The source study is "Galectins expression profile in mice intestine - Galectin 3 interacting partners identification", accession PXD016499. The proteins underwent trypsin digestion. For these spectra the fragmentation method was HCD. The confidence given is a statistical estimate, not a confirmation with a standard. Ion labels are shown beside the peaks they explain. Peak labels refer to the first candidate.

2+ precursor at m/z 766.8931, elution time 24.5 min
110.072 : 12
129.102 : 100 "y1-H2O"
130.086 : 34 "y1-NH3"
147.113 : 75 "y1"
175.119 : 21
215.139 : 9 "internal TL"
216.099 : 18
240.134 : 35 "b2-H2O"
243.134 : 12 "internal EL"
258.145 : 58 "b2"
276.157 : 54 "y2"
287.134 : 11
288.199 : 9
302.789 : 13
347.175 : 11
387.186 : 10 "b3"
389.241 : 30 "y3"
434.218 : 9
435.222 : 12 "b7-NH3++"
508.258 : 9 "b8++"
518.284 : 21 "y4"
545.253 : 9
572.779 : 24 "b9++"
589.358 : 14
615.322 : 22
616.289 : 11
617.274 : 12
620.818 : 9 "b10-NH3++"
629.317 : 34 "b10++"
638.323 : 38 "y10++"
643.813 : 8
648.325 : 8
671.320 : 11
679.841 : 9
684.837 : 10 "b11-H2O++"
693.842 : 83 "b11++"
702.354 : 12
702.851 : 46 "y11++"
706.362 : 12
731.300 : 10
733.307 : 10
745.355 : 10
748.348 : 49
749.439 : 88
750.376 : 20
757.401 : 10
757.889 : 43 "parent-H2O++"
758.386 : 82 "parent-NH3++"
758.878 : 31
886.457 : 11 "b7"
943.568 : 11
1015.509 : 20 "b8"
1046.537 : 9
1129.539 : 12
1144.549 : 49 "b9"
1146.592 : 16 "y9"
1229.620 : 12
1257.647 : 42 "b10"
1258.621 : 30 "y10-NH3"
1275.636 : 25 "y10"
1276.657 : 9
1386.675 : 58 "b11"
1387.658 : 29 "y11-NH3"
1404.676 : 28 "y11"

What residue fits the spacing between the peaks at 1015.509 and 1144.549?
The observed gap, 129.040, agrees with the residue mass of glutamate (E), 129.043.

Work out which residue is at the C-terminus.
Lysine, K.

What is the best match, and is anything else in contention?
KEETLREEELEK, probability 99%